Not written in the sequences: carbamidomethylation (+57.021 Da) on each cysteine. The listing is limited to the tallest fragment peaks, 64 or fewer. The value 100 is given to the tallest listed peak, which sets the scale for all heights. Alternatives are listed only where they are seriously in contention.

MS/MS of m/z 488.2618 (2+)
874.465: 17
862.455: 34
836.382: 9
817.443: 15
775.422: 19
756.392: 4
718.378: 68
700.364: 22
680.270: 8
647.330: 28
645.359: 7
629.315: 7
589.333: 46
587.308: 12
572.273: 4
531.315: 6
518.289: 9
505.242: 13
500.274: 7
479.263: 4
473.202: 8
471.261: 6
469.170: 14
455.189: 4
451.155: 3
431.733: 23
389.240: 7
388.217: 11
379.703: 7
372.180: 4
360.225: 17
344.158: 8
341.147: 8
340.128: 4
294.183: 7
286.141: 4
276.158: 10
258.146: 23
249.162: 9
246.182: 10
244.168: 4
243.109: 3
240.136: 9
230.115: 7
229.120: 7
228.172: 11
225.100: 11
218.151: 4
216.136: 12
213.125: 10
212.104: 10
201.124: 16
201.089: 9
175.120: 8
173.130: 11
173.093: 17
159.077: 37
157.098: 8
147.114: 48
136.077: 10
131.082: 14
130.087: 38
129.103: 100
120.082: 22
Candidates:
#1 TGVETQNVK: 0.99
Modified residues: none; Calculated mass: 974.5033 Da; Error: +5.9 ppm; Intensity explained: 53%; Bonds covered: 7 of 8; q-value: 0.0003; Neutral mass: 974.509 Da
Ions assigned: 129.103: y1-H2O | 718.378: y6 | 147.114: y1 | 589.333: y5 | 130.087: y1-NH3 | 159.077: b2 | 258.146: b3 | 700.364: y6-H2O | 360.225: y3 | 874.465: y8 | 817.443: y7 | 131.082: a2 | 228.172: y2-H2O | 246.182: y2 | 240.136: b3-H2O | 344.158: int(TQN) | 473.202: int(ETQN) | 471.261: y4-NH3 | 286.141: int(GVE)

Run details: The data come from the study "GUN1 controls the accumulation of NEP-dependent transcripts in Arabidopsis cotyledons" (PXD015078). The sample analysed here came from Arabidopsis thaliana. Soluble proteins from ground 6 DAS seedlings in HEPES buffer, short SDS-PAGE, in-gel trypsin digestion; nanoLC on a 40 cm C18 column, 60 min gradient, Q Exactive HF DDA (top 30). Cleaved with trypsin.